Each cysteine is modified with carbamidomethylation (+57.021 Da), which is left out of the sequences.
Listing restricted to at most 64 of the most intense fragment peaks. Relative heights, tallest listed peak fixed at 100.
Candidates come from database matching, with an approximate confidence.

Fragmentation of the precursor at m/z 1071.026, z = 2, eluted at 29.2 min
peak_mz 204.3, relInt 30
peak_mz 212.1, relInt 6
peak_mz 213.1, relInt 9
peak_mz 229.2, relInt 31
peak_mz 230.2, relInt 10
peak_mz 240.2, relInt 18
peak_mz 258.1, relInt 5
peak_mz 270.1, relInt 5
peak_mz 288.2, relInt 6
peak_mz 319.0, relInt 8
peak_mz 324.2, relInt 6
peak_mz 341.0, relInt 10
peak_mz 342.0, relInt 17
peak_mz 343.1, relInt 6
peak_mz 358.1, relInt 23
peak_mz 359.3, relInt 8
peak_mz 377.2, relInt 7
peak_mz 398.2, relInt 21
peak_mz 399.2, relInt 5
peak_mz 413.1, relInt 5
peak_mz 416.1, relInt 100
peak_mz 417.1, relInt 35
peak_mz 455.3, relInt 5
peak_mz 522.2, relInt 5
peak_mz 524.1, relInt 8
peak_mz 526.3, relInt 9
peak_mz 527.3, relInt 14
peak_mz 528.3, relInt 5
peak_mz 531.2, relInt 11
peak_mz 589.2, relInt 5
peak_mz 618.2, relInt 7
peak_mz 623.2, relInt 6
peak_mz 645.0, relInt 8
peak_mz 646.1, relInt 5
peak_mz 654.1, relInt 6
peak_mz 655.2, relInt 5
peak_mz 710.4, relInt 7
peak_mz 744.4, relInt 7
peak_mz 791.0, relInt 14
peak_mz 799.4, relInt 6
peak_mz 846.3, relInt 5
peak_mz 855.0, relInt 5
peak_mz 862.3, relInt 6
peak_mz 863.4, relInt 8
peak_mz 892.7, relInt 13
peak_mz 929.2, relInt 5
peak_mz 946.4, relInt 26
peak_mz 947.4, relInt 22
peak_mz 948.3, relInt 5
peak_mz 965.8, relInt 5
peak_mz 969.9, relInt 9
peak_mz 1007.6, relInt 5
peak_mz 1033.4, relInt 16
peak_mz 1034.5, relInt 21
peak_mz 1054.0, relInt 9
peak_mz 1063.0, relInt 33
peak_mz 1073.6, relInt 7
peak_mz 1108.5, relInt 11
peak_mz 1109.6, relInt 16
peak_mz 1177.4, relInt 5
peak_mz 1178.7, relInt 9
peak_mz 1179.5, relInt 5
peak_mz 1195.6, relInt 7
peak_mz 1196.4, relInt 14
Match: NNEKPAHAFVSPGFTQPDGK (99%)
Modifications: none; Formula: C95H141N27O30; Calculated mass: 2140.0338 Da; Matched intensity: 55%; Cleavages seen: 9 of 19; Organism: Bacillus subtilis; Precursor neutral mass: 2140.037 Da; Order not fixed by the main ion series: K4-A6, H7-A8, F9-V10, P12-Q16, G19-K20
Identified fragments: 204.3 = y2, 212.1 = b2-NH3, 229.2 = b2, 319.0 = y3, 341.0 = b3-NH3, 358.1 = b3, 398.2 = y4-H2O, 416.1 = y4, 417.1 = y4 iso1, 526.3 = y5-H2O, 527.3 = y5-NH3, 528.3 = y5-NH3 iso1, 744.4 = y14(2+), 862.3 = b8, 863.4 = b16(2+), 892.7 = y17(2+), 946.4 = y9, 1033.4 = y10, 1063.0 = p-NH3(2+), 1108.5 = b10, 1177.4 = b11-H2O, 1195.6 = b11

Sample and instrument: Origin (species): Bacillus subtilis subsp. subtilis NCIB 3610 = ATCC 6051 = DSM 10. Sample details: strain: NCIB 3610; material: pellicle biofilm cells; time: 32 h. Protein cleavage by trypsin. These are HCD spectra. Fragment tolerance: 0.5 m/z.